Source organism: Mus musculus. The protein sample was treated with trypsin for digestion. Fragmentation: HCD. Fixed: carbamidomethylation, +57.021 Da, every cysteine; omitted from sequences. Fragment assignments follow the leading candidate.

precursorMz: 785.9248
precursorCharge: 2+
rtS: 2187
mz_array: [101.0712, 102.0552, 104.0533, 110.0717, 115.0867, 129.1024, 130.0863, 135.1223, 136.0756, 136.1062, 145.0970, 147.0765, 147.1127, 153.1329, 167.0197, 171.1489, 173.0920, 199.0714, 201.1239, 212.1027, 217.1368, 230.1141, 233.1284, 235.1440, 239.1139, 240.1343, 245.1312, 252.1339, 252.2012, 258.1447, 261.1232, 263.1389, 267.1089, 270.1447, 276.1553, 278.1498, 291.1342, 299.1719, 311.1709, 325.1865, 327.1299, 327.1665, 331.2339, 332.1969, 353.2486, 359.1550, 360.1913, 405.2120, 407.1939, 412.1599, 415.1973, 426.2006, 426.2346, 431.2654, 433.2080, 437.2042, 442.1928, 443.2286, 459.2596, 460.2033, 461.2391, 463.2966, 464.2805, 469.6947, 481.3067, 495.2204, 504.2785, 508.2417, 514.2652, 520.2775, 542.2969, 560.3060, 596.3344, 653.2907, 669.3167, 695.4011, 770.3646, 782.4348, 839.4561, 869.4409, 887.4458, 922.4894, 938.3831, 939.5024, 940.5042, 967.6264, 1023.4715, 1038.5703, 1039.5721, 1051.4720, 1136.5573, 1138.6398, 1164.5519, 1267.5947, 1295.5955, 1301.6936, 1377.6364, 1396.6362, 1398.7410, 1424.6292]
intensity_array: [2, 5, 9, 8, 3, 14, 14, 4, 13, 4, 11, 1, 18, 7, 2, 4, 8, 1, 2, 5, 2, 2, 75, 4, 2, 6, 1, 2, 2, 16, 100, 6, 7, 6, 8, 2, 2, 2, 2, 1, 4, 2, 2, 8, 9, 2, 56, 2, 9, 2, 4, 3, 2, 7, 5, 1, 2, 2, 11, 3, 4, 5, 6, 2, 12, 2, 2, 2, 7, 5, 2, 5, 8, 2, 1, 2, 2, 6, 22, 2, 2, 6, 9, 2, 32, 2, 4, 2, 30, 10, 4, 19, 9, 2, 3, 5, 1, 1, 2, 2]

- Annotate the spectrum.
  153.1329 is y1, 252.2012 is y2, 353.2486 is y3, 481.3067 is y4, 596.3344 is y5, 695.4011 is y6, 782.4348 is y7, 839.4561 is y8, 940.5042 is y9, 1039.5721 is y10, 1138.6398 is y11, 1301.6936 is y12, 173.0920 is b2, 270.1447 is b3, 433.2080 is b4, 135.1223 is y1-H2O, 136.1062 is y1-NH3, 463.2966 is y4-H2O, 464.2805 is y4-NH3, 922.4894 is y9-H2O, 252.1339 is b3-H2O, 415.1973 is b4-H2O, 514.2652 is b5-H2O, 145.0970 is a2, 405.2120 is a4, 240.1343 is VTG-H2O internal, 258.1447 is VTG internal, 359.1550 is GSVD internal, 360.1913 is PYV internal, 459.2596 is PYVV internal, 560.3060 is PYVVT internal, 101.0712 is immonium Q, 136.0756 is immonium Y

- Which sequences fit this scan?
  TAPYVVTGSVDQTVK[Label:13C(6)]
Chance of being right: 99%
Not ruled out: -

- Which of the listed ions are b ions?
  b2, b3 and b4.

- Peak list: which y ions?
  y1, y2, y3, y4, y5, y6, y7, y8, y9, y10, y11 and y12.